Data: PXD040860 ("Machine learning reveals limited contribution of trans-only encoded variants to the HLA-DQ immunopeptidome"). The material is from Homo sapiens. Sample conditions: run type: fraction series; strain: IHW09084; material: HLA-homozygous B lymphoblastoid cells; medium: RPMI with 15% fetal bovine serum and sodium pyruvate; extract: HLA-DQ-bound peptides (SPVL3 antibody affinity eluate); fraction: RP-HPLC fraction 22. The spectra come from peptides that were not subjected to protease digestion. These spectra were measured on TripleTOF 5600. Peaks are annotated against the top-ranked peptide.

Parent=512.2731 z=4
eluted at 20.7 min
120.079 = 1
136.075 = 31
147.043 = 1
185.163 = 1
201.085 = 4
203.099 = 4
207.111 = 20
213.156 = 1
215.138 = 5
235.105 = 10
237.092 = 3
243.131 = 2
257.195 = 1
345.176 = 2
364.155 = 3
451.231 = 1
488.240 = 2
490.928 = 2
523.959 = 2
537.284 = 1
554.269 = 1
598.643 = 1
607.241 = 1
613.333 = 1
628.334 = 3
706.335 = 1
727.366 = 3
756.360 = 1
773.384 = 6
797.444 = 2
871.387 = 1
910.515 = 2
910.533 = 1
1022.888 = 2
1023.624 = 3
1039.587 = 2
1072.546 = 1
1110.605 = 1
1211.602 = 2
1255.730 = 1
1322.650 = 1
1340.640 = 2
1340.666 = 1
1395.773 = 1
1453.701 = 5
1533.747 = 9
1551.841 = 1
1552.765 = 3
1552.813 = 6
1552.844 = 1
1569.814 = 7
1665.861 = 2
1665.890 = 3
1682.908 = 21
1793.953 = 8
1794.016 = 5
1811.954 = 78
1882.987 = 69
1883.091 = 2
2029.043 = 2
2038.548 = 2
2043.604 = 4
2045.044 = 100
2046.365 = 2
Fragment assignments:
| m/z | ion |
|---|---|
| 203.099 | y2 +PS |
| 488.240 | y4 +RE |
| 773.384 | y6 +RE |
| 1072.546 | y9 +ALD |
| 490.928 | y12+++ +LER |
| 1569.814 | y13 +V |
| 523.959 | y13+++ |
| 1682.908 | y14 +L |
| 1811.954 | y15 +E |
| 1882.987 | y16 +A |
| 628.334 | y16+++ |
| 235.105 | b2 +YA |
| 364.155 | b3 +E |
| 756.360 | y6-NH3 |
| 871.387 | y7-NH3 |
| 1211.602 | y10-NH3 |
| 1340.666 | y11-NH3 |
| 727.366 | y12-NH3++ |
| 1551.841 | y13-H2O |
| 1552.813 | y13-NH3 |
| 1665.890 | y14-NH3 |
| 1793.953 | y15-H2O |
| 207.111 | a2 |
| 201.085 | int. AE |
| 215.138 | int. EL-CO |
| 243.131 | int. EL |
| 136.075 | immonium Y |
| 1552.844 | y13-H2O isotope |
Proposed sequence: YAELVLERALDREREPS
Confidence in the match: secure, 99%
Elemental formula: C88H144N26O30 | Mass error: +4.5 ppm | Backbone bonds with an ion: 9 of 16 | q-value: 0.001 | Protein's organism: Homo sapiens